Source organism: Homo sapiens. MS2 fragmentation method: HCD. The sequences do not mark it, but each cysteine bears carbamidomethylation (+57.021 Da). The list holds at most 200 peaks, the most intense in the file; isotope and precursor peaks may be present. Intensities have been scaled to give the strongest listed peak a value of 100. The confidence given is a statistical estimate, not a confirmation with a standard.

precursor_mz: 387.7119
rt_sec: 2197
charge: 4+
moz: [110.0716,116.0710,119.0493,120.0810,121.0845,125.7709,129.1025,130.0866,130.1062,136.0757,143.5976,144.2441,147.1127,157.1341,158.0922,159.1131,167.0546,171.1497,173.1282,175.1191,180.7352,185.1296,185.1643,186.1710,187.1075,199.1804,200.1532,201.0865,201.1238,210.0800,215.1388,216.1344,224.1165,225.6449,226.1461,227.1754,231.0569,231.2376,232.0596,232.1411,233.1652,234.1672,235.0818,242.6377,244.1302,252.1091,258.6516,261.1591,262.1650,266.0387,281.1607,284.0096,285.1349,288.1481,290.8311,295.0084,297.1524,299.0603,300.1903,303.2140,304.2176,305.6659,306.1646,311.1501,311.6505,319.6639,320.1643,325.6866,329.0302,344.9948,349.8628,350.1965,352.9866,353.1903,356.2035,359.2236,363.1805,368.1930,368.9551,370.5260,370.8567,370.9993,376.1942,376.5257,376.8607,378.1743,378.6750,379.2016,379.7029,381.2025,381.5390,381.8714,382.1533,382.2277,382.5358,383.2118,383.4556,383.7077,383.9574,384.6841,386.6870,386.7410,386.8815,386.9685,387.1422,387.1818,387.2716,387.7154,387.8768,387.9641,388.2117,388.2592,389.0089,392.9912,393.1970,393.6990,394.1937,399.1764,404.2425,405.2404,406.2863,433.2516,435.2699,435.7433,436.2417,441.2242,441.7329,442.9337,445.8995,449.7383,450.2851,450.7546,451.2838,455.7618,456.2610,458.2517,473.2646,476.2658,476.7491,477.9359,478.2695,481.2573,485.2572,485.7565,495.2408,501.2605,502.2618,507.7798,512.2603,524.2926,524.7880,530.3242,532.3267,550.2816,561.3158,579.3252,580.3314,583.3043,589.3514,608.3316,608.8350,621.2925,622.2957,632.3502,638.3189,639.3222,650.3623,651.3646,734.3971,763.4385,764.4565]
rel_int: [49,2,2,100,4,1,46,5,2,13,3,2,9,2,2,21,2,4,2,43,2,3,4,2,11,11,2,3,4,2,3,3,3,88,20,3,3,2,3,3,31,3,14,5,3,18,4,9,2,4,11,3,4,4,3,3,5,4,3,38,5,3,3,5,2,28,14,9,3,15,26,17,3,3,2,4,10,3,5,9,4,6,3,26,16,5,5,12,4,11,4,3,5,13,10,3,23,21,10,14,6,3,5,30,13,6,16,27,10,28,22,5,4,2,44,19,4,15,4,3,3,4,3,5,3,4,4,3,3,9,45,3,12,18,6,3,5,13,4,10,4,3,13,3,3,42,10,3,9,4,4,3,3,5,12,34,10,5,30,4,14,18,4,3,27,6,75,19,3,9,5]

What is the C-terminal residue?
Arginine, written R.

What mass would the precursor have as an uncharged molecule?
Neutral mass: 1546.818 Da; formula: (m/z − 1.00728) × 4.

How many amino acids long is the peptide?
Peptide length = 12 residues.

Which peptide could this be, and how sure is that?
RMVNHFIAEFKR
Confidence: very high

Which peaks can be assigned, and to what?
y1 (175.12) | y2 (303.21) | y3 (450.29) | y3++ (225.64) | y4 (579.33) | y5 (650.36) | y5++ (325.69) | y6 (763.44) | y6++ (382.23) | y7++ (455.76) | y8++ (524.29) | y8+++ (349.86) | b2 (288.15) | b4 (501.26) | b5 (638.32) | b5++ (319.66) | b6++ (393.20) | b7++ (449.74) | b8++ (485.26) | y1-NH3 (158.09) | y2-NH3++ (143.60) | y3-NH3 (433.25) | y4-H2O (561.32) | y4-H2O++ (281.16) | y5-H2O (632.35) | b5-NH3 (621.29) | b5-NH3++ (311.15) | b6-NH3++ (384.68) | b7-NH3++ (441.22) | b8-NH3++ (476.75) | a3 (359.22) | a4 (473.26) | prec-H2O++++ (383.21) | prec-NH3++++ (383.46) | prec++++ (387.72) | internal IA-CO (157.13) | internal IA (185.13) | internal AE (201.09) | internal NH-CO (224.12) | internal FI-CO (233.17) | internal NH (252.11) | internal FI (261.16) | internal HF (285.13) | internal NHF (399.18) | internal NHFI (512.26) | Imm-H (110.07) | Imm-F (120.08) | Imm-F iso1 (121.08) | y3++ iso1 (226.15) | internal FI-CO iso1 (234.17) | internal FI iso1 (262.17) | y2 iso1 (304.22) | b5-NH3++ iso1 (311.65) | b5++ iso1 (320.16) | y8+++ iso1 (350.20) | prec-NH3++++ iso1 (383.71) | prec-NH3++++ iso2 (383.96) | prec++++ iso1 (387.96) | prec++++ iso2 (388.21) | b6++ iso1 (393.70) | y7++ iso1 (456.26) | b8++ iso1 (485.76) | b4 iso1 (502.26) | y4 iso1 (580.33) | b5-NH3 iso1 (622.30) | b5 iso1 (639.32) | y5 iso1 (651.36)

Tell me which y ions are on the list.
y1, y2, y3, y4, y5, y6, y7 and y8.

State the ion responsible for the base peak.
Identity of m/z 120.0810: Imm-F - the immonium ion of phenylalanine.

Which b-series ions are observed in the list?
b2, b4, b5, b6, b7 and b8.

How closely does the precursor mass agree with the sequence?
-0.4 ppm, based on a calculated m/z of 387.7120.